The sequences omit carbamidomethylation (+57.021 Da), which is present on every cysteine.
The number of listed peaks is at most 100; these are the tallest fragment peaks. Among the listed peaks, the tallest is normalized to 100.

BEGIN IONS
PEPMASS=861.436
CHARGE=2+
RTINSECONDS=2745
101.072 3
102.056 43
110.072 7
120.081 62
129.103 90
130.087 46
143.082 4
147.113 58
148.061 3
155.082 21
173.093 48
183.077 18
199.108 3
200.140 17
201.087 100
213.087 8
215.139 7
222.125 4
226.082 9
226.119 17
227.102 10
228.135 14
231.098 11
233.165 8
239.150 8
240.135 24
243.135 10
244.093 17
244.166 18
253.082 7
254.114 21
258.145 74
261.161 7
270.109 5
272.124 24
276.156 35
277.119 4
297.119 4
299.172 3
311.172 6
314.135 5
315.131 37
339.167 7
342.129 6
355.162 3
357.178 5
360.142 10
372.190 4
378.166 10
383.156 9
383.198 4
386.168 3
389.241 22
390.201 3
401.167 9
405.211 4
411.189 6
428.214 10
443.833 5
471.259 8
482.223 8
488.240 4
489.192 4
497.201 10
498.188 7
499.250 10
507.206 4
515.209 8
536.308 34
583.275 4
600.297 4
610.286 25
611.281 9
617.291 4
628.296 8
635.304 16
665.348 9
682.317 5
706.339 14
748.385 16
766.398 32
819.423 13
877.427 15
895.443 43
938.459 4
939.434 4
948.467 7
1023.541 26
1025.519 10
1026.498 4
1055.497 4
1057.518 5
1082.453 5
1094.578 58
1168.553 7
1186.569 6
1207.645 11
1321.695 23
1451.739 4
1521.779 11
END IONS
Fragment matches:
y1 +K 147.113
y2 +E 276.156
y3 +L 389.241
y4 +F 536.308
y5 +E 665.348
y6 +T 766.398
y7 +E 895.443
y8 +K 1023.541
y9 +A 1094.578
y10 +L 1207.645
y11 +N 1321.695
y13 +AE 1521.779
b2 +EA 201.087
b3 +A 272.124
b4 +E 401.167
b5 +N 515.209
b6 +L 628.296
b10 1057.518
b11 +E 1186.569
y1-H2O 129.103
y1-NH3 130.087
y2-H2O 258.145
y6-H2O 748.385
y7-H2O 877.427
b2-H2O 183.077
b3-H2O 254.114
b4-H2O 383.156
b5-H2O 497.201
b5-NH3 498.188
b6-H2O 610.286
b8-H2O²⁺ 405.211
b9-H2O 938.459
b9-NH3 939.434
b11-H2O 1168.553
a1 102.056
a2 173.093
a6 600.297
internal-AA 143.082
internal-AK 200.140
internal-ET-H2O 213.087
internal-LE-CO 215.139
internal-EN-H2O 226.082
internal-NL 228.135
internal-ET 231.098
internal-FL-CO 233.165
internal-LE 243.135
internal-EN 244.093
internal-FL 261.161
internal-EF 277.119
internal-AEN-H2O 297.119
internal-NLA 299.172
internal-AEN 315.131
internal-ENL-H2O 339.167
internal-ETE-H2O 342.129
internal-ENL 357.178
internal-ETE 360.142
internal-EFL-H2O 372.190
internal-TEF 378.166
internal-AAEN 386.168
internal-EFL 390.201
internal-AENL 428.214
internal-ETEF 507.206
imm F 120.081
Proposed sequence: EAAENLAKETEFLEK
Posterior probability: 99%
PTMs: none | Monoisotopic mass: 1720.8519 Da | Bonds covered: 13 of 14 | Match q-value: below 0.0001 | Source protein: Peptidyl-prolyl cis-trans isomerase (HMPREF9195_00806, A0AA87TFA8) | Position in protein: 115-129 | Neutral mass: 1720.857 Da | Stretches of unproven order: E1-A2

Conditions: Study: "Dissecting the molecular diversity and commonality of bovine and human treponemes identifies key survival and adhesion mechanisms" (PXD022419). Recorded for this sample: material: cell pellet. For digestion, trypsin was used. Mass spectrometer used: Q Exactive.